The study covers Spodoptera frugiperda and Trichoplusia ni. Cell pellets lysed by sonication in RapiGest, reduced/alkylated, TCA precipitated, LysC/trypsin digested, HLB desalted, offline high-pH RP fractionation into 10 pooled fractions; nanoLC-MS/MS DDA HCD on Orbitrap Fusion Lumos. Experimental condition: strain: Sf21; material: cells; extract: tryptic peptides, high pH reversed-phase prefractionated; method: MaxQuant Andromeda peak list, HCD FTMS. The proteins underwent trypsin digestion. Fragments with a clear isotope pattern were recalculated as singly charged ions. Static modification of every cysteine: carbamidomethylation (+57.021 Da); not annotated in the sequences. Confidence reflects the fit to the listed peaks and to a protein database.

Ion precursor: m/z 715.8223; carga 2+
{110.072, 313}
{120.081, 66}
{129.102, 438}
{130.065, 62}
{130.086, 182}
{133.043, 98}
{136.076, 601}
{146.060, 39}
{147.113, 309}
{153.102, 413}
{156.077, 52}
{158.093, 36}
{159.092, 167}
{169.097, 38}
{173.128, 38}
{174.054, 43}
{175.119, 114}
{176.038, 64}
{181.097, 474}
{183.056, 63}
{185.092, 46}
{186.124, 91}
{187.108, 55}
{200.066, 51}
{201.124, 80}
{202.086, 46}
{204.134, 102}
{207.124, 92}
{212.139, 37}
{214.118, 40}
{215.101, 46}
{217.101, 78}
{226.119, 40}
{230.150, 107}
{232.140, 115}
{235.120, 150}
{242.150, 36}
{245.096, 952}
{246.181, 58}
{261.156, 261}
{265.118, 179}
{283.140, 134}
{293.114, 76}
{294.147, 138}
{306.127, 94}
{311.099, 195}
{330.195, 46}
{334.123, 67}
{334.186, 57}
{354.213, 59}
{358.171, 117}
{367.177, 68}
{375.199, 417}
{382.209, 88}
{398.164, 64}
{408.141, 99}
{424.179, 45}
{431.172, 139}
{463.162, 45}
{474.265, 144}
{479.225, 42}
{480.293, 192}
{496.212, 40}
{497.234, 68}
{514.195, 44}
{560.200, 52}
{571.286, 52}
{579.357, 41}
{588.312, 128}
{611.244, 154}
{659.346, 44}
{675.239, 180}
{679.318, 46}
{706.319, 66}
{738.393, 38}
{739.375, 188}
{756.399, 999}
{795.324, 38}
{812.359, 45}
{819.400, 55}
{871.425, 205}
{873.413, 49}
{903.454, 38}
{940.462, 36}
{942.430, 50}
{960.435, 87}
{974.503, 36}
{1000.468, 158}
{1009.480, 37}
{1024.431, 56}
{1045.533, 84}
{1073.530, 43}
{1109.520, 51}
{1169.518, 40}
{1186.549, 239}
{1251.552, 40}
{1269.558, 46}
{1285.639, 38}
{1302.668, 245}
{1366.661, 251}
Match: PM(ox)WEDPANVNGGK - fairly high, 90%; P(ox)MWEDPANVNGGK - very low, 5%
Same sequence; the site is what is uncertain.
Formula: C61H91N17O21S | Theoretical neutral mass: 1429.6296 Da | Mass error: +0.3 ppm | Backbone bonds with an ion: 11 of 12 | Measured neutral mass: 1429.630 Da | Stretches of unproven order: P1-M2
Peak identities (first sequence):
| m/z | ion |
|---|---|
| 129.102 | y1-18 |
| 130.086 | y1-17 |
| 147.113 | y1 |
| 159.092 | immonium W |
| 169.097 | internal-PA |
| 181.097 | b2-64 |
| 186.124 | y2-18 |
| 187.108 | y2-17 |
| 204.134 | y2 |
| 214.118 | internal-NV |
| 217.101 | a2 |
| 245.096 | b2 |
| 261.156 | y3 |
| 283.140 | internal-PAN |
| 306.127 | internal-M(ox)W-28 |
| 334.123 | internal-M(ox)W |
| 358.171 | y4-17 |
| 367.177 | b3-64 |
| 375.199 | y4 |
| 382.209 | internal-PANV |
| 398.164 | internal-DPAN |
| 431.172 | b3 |
| 463.162 | internal-M(ox)WE |
| 474.265 | y5 |
| 571.286 | y6-17 |
| 588.312 | y6 |
| 611.244 | b5-64 |
| 659.346 | y7 |
| 675.239 | b5 |
| 739.375 | y8-17 |
| 756.399 | y8 |
| 871.425 | y9 |
| 1000.468 | y10 |
| 1169.518 | y11-17 |
| 1186.549 | y11 |